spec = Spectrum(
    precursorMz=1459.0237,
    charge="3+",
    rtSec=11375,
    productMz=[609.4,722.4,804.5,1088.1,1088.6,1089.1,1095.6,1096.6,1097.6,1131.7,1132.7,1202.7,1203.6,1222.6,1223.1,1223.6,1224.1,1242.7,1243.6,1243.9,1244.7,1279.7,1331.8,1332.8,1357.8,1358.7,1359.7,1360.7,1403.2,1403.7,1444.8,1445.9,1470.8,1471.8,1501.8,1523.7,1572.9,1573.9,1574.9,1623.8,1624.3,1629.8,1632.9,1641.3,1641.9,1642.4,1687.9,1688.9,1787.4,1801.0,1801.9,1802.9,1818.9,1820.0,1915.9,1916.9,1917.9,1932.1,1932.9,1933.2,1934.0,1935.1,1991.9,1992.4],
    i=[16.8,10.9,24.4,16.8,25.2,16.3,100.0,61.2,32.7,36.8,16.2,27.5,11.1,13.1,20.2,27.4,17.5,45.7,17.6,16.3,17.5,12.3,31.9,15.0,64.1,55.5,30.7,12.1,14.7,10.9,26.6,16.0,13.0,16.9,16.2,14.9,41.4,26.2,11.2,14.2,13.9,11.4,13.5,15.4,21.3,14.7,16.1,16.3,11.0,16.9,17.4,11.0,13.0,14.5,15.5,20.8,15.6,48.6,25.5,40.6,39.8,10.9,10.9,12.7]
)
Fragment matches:
y9 1095.6
y11 1357.8
y9 iso1 1096.6
y11 iso1 1358.7
b15 1932.1
y10 1242.7
b12 1572.9
b8 1131.7
b10 1331.8
b9 1202.7
b11 1444.8
b12 iso1 1573.9
b15 iso1 1932.9
b5 804.5
y17 iso1 1916.9
y10 iso1 1243.6
y16 or b14-H2O 1801.0
y5 609.4
b13 iso1 1688.9
b8 iso1 1132.7
b13 1687.9
b11 iso1 1445.9
y17 1915.9
b10 iso1 1332.8
b14 iso1 1820.0
y22²⁺ 1222.6
y12 1470.8
b14 1818.9
y36²⁺ 1992.4
b9 iso1 1203.6
y6 722.4
Sequences that fit:
  (itraq8)-SLGQNPTEAELQDMINEVDADGN(deam)GTIDFPEFLTMMAR	30%
  (itraq8)-SLGQNPTEAELQDMINEVDADGNGTIDFPEFLTMMAR picked at isotope +1	20%
  anything else	50%
Either deamidation, or the instrument picked a heavier isotope.
Measured neutral mass: 4374.049 Da

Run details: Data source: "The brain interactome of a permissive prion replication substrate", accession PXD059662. The sample material stems from Mus musculus. Recorded for this sample: material: brain; treatment: in vivo formaldehyde crosslinking (transcardiac perfusion); extract: anti-PrP immunoprecipitation eluate (HuM-D18 Fab), tryptic peptides. The protein sample was treated with trypsin for digestion. The measurements used Orbitrap Fusion as the mass spectrometer and CID for fragmentation. The fragment scans are low resolution (about ±0.5 m/z).